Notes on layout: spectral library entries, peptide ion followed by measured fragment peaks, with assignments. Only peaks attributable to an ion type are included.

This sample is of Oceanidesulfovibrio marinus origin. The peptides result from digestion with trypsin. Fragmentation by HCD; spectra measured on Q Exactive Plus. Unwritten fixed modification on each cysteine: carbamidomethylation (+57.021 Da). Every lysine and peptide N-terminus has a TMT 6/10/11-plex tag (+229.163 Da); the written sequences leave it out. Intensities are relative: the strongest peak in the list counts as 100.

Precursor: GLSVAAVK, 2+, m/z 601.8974
230.17	100	cleaved tag
287.19	27	b1
372.28	15	a2
376.28	87	y1
400.28	32	b2
475.34	22	y2
487.31	29	b3
546.38	27	y3
558.38	9	a4
586.38	27	b4
592.89	14	p-H2O++
617.42	38	y4
657.41	25	b5
716.49	11	y5
728.45	30	b6
803.52	24	y6
827.52	22	b7
Confidence: 99%

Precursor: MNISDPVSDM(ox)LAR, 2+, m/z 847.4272
175.12	9	y1
229.13	1	y2-NH3
230.17	12	cleaved tag
333.21	4	a1
361.21	7	b1
442.28	10	y4-CH4SO
475.25	6	b2
506.27	6	y4
560.34	4	a3
588.34	4	b3
675.37	3	b4
790.40	37	b5
815.43	100	p-CH4SO++
838.42	3	p-H2O++
840.46	21	y8-CH4SO
904.45	13	y8
986.52	2	b7
1042.51	2	y10-CH4SO
1106.51	2	y10
1188.58	5	b9
1269.64	2	y12-CH4SO
Confidence: 99%

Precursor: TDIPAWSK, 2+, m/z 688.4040
159.09	7	imm(W)
230.17	47	cleaved tag
303.22	4	a1
331.22	10	b1
376.28	18	y1
446.24	100	b2
463.31	17	y2
531.33	8	a3
559.33	45	b3
649.39	11	y3
679.40	11	p-H2O++
720.42	4	y4
727.42	6	b5
817.48	61	y5
930.56	17	y6
1045.59	4	y7
Confidence: 99%